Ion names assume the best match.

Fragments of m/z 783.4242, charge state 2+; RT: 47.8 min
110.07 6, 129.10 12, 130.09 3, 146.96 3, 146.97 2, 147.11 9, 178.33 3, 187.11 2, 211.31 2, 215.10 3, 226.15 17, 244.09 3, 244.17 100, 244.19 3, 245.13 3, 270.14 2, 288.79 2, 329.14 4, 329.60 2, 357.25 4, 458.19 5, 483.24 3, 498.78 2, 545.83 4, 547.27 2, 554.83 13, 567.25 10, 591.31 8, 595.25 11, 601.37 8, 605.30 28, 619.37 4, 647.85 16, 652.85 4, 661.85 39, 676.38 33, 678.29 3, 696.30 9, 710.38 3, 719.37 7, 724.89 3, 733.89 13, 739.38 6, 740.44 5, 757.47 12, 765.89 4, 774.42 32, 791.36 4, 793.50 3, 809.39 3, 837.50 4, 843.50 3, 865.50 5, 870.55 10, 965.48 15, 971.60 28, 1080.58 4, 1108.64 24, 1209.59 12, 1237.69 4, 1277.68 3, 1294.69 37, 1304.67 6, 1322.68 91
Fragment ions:
147.11 → y1+
244.17 → y2+
357.25 → y3+
601.37 → y5+
757.47 → y6+
870.55 → y7+
971.60 → y8+
1108.64 → y9+
554.83 → y9++
1237.69 → y10+
619.37 → y10++
676.38 → y11++
733.89 → y12++
215.10 → b2+
329.14 → b3+
458.19 → b4+
595.25 → b5+
696.30 → b6+
809.39 → b7+
965.48 → b8+
483.24 → b8++
1209.59 → b10+
605.30 → b10++
1322.68 → b11+
661.85 → b11++
710.38 → b12++
129.10 → y1-H2O+
130.09 → y1-NH3+
226.15 → y2-H2O+
740.44 → y6-NH3+
545.83 → y9-H2O++
724.89 → y12-H2O++
678.29 → b6-H2O+
791.36 → b7-H2O+
1304.67 → b11-H2O+
652.85 → b11-H2O++
187.11 → a2+
567.25 → a5+
1294.69 → a11+
774.42 → precursor-H2O++
244.09 → int. NE
245.13 → int. PF
110.07 → immonium H
Candidates: {"VDNEHTIRPFIPK": "secure, 99%"}
Mods: none
Theoretical neutral mass: 1564.8362 Da
Error: -1.5 ppm
Bonds covered: 11 of 12
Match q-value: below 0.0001
Observed mass: 1564.834 Da
Cleavage: one end was not made by the enzyme

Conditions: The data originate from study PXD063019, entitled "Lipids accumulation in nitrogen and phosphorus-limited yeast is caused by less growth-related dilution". The study covers Yarrowia lipolytica and Rhodotorula toruloides. Sample conditions: strain: IFO0880; material: cells; method: label-free data-dependent acquisition, Orbitrap Fusion Lumos. Digestion enzyme: trypsin. Which fragmentation method? HCD.